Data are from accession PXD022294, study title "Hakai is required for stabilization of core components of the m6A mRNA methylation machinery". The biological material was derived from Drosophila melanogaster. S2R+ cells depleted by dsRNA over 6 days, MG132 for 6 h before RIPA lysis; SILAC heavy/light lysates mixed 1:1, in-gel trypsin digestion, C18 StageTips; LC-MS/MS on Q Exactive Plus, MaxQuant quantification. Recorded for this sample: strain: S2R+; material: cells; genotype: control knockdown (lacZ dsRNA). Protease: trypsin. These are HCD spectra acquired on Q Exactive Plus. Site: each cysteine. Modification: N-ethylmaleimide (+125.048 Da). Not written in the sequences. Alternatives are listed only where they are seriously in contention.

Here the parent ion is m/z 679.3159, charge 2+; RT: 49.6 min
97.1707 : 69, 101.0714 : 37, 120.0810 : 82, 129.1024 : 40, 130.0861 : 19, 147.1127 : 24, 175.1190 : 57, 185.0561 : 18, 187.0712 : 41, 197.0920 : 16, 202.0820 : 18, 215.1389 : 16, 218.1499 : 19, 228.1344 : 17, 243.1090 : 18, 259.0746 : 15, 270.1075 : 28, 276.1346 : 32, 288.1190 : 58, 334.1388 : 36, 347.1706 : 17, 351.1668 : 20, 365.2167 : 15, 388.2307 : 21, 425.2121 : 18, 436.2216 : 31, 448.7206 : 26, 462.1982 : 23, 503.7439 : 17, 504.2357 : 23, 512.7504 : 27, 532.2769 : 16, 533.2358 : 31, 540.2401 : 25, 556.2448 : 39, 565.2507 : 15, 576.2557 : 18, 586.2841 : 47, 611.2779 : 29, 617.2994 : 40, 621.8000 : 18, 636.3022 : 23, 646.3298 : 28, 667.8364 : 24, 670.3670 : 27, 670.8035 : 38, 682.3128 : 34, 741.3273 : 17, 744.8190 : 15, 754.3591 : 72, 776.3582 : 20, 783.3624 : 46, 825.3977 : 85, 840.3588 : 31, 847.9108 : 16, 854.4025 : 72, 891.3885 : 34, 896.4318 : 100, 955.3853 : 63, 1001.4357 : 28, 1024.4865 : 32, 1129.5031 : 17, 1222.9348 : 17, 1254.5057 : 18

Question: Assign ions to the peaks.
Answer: y1 +R at 175.1190, y3 +NV at 388.2307, y5 +ND at 617.2994, y6 +H at 754.3591, y7 +A at 825.3977, y8 +A at 896.4318, y8++ at 448.7206, y9 +Q at 1024.4865, y9++ at 512.7504, y10++ +F at 586.2841, y11++ +A at 621.8000, b2 +DA at 187.0712, b3 +F at 334.1388, b4 +Q at 462.1982, b5 +A at 533.2358, b7 +AH at 741.3273, y9-H2O++ at 503.7439, y9-NH3++ at 504.2357, precursor-NH3++ at 670.8035, internal FQ at 276.1346, internal AFQ at 347.1706, immonium Q at 101.0714, immonium F at 120.0810

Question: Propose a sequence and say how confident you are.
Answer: DAFQAAHNDNVR
Posterior probability: 99%
Competing matches: n/a
Probable second peptide in the scan: ADTLDGM[Oxidation]AEAM[Oxidation]AK (2+, m/z 678.29): y1 at 147.1127, y2 at 218.1499, b3 at 288.1190, y4 at 436.2216, y6 at 636.3022, y8 at 840.3588, y9 at 955.3853